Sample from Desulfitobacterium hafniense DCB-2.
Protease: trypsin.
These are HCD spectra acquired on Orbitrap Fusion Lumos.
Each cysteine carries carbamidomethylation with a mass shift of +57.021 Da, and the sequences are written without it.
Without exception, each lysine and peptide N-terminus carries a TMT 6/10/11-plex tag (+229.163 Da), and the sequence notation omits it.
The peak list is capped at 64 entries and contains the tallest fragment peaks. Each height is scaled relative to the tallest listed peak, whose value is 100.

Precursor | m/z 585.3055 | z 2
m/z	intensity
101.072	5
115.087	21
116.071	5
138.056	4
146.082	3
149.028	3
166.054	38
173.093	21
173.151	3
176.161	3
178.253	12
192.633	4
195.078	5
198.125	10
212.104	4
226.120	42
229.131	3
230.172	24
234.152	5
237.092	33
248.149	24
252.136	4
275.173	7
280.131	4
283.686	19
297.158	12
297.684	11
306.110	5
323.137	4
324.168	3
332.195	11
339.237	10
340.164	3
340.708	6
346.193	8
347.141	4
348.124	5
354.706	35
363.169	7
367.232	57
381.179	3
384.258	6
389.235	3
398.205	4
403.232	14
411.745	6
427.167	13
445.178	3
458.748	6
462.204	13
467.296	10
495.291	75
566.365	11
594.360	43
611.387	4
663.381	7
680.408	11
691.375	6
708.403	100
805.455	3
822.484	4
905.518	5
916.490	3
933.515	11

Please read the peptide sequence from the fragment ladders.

Precursor m/z 585.3055 at 2+ works out to 1168.596 Da neutral mass.

y ladder, starting at 19.018 for water plus a proton, read from the C-terminus:
y1 166.054: +147.036 = M(+15.99)
y2 237.092: +71.038 = A
y4 462.204: +225.112 = a gap (could be P + Q, in either order)
What remains between the final y ion and the whole peptide (MH+)? 707.40 = an open gap

From a start of one proton (1.007), the b ions read from the N-terminal end:
b1 367.232: +366.225 = H with the terminal +229.16
b2 495.291: +128.059 = Q
b3 594.360: +99.069 = V
b4 708.403: +114.043 = N
b5 805.455: +97.052 = P
b6 933.515: +128.060 = Q
Gap between the last b ion and the whole peptide (MH+, less water): 218.08 = a gap (could be A + M(+15.99), or M + S, in either order)

Answer: the peptide is HQVNPQAM[Oxidation], with calculated mass 1168.586 Da.

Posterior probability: 99%
Peak annotations: b4 708.40; b2 495.29; b1 367.23; b3 594.36; internal PQ 226.12; y1 166.05; b4^2 354.71; y2 237.09; whole tag 230.17; y2-64 173.09; b5^2 403.23; y4 462.20; internal PQA 297.16; a4 680.41; a3 566.37; b6 933.52; a2 467.30; a1 339.24; internal PQ-28 198.13; b4-17^2 346.19; b6-17^2 458.75; b4-17 691.38; imm(Q) 101.07; a6 905.52; y3-17 348.12; internal NP 212.10; y3-18 347.14; y4-64 398.21; y4-17 445.18; internal NPQ 340.16; b5 805.46; b6-17 916.49